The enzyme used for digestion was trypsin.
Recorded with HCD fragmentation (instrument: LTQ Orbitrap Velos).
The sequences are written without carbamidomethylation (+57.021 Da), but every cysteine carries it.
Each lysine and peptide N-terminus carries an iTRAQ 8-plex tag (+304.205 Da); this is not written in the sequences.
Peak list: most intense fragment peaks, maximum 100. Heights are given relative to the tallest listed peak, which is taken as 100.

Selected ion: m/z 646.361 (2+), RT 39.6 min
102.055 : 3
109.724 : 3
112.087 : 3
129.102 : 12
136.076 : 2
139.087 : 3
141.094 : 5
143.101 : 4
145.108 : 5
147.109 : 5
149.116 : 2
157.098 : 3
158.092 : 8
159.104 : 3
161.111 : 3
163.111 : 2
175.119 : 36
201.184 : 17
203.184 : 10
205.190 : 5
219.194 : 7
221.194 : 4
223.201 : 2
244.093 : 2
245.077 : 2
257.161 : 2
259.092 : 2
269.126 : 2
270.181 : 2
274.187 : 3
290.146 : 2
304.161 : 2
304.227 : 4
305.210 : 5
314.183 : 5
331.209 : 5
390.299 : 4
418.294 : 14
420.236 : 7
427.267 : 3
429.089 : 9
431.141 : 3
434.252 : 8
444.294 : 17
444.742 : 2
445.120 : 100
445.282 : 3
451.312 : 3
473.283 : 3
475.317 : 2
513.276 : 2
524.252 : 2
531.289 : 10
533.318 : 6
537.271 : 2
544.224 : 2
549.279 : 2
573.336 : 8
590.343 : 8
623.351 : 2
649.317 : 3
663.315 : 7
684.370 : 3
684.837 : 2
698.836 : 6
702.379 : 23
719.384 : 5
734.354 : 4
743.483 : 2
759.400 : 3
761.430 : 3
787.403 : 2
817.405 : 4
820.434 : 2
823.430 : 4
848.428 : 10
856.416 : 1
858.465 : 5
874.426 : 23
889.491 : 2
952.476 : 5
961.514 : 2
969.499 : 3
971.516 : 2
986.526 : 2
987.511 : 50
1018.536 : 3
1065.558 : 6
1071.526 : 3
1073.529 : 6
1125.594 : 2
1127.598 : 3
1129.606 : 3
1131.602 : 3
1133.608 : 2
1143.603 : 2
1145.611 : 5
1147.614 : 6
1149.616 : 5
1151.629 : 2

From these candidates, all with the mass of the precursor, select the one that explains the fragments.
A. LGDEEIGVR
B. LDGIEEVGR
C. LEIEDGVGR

Answer: A
Matching the b and y ions to the spectrum gives 15 for A, 9 for B and 5 for C.

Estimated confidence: confident
Peak annotations: 175.119 -> y1 | 702.379 -> y6 | 874.426 -> y8 | 444.294 -> y4 | 418.294 -> b1 | 848.428 -> b5 | 590.343 -> b3 | 573.336 -> y5 | 158.092 -> y1-NH3 | 314.183 -> y3-NH3 | 305.210 -> intact tag | 719.384 -> b4 | 331.209 -> y3 | 817.405 -> y7 | 390.299 -> a1 | 274.187 -> y2 | 684.370 -> y6-H2O | 1018.536 -> b7 | 427.267 -> y4-NH3 | 112.087 -> immonium R-NH3 | 431.141 -> int(GDEE) | 102.055 -> immonium E | 820.434 -> a5 | 270.181 -> int(IGV) | 475.317 -> b2 | 961.514 -> b6 | 257.161 -> y2-NH3 | 856.416 -> y8-H2O